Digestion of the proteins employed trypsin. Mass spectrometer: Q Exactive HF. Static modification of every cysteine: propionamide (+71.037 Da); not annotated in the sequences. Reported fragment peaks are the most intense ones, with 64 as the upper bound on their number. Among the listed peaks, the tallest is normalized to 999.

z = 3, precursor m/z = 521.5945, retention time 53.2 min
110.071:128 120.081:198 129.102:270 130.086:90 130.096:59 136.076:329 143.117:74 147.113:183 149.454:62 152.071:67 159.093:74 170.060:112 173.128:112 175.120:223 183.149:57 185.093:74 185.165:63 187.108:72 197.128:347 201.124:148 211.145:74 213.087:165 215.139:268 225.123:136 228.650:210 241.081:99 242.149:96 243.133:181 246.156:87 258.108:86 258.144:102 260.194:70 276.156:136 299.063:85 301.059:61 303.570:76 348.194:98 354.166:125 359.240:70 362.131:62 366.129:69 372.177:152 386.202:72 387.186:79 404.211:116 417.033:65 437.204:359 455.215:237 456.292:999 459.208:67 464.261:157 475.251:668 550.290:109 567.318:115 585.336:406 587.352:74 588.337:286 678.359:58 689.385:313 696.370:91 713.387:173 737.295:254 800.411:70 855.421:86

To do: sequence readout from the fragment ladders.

The precursor at m/z 521.5945 with charge 3+ has a neutral mass of 1561.762 Da.

With water plus a proton (19.018) as the starting point, the y ladder from the C-terminus reads:
y1 175.120: +156.102 = R
y2 246.156: +71.036 = A
y3 359.240: +113.084 = L/I
y4 456.292: +97.052 = P
y5 585.336: +129.044 = E
y6 713.387: +128.051 = Q
From the final y ion to the full peptide (MH+): 849.38 = a gap of unknown composition

b series from the N-terminal end, starting value H+ (1.007):
b2 243.133: +242.126 = perhaps E + L/I, or K + N (order unknown)
b3 372.177: +129.044 = E
b4 459.208: +87.031 = S
b6 737.295: +278.087 = perhaps D + Y, or M + M(+15.99) (order unknown)

Between the cleavages of b 737.295 and y 713.387, by the precursor mass: 113.09 = L/I

Sequence with mass gaps: {242.126}ES{278.087}LQEPLAR. I and L are not distinguished.

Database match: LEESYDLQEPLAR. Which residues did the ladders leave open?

242.126: LE, 242.127 by calculation
278.087: YD, 278.090 by calculation
Calculated mass 1561.762 Da; observed 1561.762 Da.

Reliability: 99%
Ions assigned:
136.076 immonium Y
175.120 y1
215.139 a2
225.123 b2-18
228.650 y4(2+)
243.133 b2
246.156 y2
348.194 y6-18(2+)
354.166 b3-18
359.240 y3
366.129 int(SYD)
372.177 b3
456.292 y4
459.208 b4
567.318 y5-18
585.336 y5
696.370 y6-17
713.387 y6
737.295 b6